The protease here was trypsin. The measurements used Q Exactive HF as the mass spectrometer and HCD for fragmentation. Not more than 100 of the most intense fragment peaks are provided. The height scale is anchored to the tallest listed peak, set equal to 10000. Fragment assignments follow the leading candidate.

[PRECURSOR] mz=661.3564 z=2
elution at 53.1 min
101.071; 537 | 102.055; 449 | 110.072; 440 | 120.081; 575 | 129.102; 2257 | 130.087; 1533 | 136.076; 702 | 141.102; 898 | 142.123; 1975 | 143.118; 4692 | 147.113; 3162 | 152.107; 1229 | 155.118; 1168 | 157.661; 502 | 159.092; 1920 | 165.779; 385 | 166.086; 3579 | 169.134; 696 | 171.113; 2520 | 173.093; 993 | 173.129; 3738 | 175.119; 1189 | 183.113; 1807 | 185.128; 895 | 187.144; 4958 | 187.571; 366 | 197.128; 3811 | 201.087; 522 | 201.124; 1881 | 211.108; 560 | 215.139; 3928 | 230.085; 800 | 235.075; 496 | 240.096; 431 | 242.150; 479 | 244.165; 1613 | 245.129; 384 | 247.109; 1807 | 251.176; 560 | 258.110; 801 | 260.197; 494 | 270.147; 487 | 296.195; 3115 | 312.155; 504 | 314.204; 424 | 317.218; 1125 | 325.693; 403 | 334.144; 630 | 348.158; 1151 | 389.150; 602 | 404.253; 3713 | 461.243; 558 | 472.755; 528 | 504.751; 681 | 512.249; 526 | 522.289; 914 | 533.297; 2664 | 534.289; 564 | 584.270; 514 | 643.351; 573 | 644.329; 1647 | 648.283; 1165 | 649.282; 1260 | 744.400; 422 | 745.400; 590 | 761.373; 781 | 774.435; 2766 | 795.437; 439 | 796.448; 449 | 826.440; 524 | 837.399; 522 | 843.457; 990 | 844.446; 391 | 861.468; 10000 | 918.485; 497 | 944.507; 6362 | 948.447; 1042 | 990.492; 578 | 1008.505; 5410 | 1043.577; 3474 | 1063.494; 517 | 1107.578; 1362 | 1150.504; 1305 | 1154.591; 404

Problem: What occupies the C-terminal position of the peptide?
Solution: K = lysine.

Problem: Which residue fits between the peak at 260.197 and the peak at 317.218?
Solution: Observed 57.021, residue mass 57.021, matched to glycine (G).

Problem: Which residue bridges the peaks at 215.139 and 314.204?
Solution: Difference 99.065, in line with valine (V) (residue mass 99.068).

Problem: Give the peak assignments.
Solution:
mz,ion
147.113,y1
260.197,y2
317.218,y3
404.253,y4
533.297,y5
774.435,y7
861.468,y8
1008.505,y9
504.751,y9(2+)
1107.578,y10
215.139,b2
314.204,b3
461.243,b4
129.102,y1-18
130.087,y1-17
644.329,y6-17
843.457,y8-18
844.446,y8-17
944.507,y9-64
990.492,y9-18
472.755,y9-64(2+)
1043.577,y10-64
197.128,b2-18
296.195,b3-18
643.351,b6-18
187.144,a2
143.118,internal-GL-28
171.113,internal-GL
173.129,internal-TV-28
183.113,internal-TV-18
201.124,internal-TV
235.075,internal-M(+15.99)S
240.096,internal-QE-18
242.150,internal-LQ
247.109,internal-VM(+15.99)
258.110,internal-QE
334.144,internal-VM(+15.99)S
348.158,internal-TVM(+15.99)
101.071,immonium Q
102.055,immonium E

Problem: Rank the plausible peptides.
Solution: LTVM(+15.99)SLQESGLK (99%)